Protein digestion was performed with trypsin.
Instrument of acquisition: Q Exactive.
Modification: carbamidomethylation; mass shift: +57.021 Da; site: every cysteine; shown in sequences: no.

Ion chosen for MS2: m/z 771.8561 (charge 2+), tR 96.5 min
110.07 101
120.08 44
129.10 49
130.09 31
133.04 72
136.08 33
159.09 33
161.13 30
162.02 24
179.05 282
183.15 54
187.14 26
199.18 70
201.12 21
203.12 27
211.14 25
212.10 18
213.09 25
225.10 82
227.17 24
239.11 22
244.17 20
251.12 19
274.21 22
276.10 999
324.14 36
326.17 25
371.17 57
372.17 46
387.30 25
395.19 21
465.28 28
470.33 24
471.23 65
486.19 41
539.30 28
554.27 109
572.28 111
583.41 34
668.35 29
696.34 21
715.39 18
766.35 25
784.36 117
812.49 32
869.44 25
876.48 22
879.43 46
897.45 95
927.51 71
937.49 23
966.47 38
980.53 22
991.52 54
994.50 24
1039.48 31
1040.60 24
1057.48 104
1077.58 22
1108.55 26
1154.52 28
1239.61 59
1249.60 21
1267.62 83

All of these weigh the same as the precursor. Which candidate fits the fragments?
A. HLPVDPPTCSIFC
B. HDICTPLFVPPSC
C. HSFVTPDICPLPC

HSFVTPDICPLPC, choice C.

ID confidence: very strong, 99%
Peak assignments: imm. H = 110.07, imm. F = 120.08, imm. C(cam) = 133.04, y1 = 179.05, int. PL-CO = 183.15, int. VT = 201.12, int. PL = 211.14, int. PD = 213.09, b2 = 225.10, y2 = 276.10, b6-H2O²⁺ = 326.17, y3-H2O = 371.17, b3 = 372.17, b4 = 471.23, b5-H2O = 554.27, b5 = 572.28, int. PDICPL = 696.34, b7-H2O = 766.35, b7 = 784.36, a8 = 869.44, b8-H2O = 879.43, b8 = 897.45, b9-H2O = 1039.48, b9 = 1057.48, b10 = 1154.52, a11 = 1239.61, b11-H2O = 1249.60, b11 = 1267.62